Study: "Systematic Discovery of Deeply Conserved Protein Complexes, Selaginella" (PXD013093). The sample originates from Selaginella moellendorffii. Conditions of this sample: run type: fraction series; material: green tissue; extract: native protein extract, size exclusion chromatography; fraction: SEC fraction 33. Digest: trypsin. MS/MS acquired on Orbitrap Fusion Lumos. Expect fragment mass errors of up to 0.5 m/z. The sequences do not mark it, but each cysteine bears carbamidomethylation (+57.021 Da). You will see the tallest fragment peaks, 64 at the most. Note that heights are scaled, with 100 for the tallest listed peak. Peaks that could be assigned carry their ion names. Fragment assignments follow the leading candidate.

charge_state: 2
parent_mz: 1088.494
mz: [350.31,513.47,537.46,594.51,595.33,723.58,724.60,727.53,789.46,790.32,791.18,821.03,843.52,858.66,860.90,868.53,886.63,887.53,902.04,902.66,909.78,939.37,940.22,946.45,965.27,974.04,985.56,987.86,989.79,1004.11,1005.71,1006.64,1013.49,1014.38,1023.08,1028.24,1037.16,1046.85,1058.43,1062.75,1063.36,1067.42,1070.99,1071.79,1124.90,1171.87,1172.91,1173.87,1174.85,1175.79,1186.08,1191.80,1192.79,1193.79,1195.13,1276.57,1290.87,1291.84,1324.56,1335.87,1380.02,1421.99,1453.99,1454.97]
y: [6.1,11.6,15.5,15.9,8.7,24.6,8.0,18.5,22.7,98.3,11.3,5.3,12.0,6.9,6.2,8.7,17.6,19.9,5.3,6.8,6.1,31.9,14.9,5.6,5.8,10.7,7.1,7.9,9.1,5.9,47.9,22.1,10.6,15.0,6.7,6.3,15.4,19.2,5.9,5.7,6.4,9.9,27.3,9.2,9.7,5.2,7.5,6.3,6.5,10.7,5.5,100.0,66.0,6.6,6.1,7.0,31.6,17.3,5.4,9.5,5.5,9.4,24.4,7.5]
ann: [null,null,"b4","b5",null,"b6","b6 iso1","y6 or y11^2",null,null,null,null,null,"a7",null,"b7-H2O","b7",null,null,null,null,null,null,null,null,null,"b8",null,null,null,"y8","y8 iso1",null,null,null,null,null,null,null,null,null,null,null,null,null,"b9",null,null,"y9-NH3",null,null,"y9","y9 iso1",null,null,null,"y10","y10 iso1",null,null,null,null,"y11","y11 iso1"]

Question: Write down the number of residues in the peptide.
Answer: A total of 17 residues.

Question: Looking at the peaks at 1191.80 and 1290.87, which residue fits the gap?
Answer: The distance between the peaks is 99.07, which fits the residue mass of valine (V), 99.07.

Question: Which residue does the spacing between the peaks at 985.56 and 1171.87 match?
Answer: The residue matching the gap of 186.31 is tryptophan (W), residue mass 186.08.

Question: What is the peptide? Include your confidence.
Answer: [Gln->pyro-Glu]-QYVYGEYVWYDNTHTVR
Conf.: very strong

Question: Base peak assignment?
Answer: m/z: 1191.80 | Ion: y9 | Description: the last 9 residues (WYDNTHTVR), charge 1+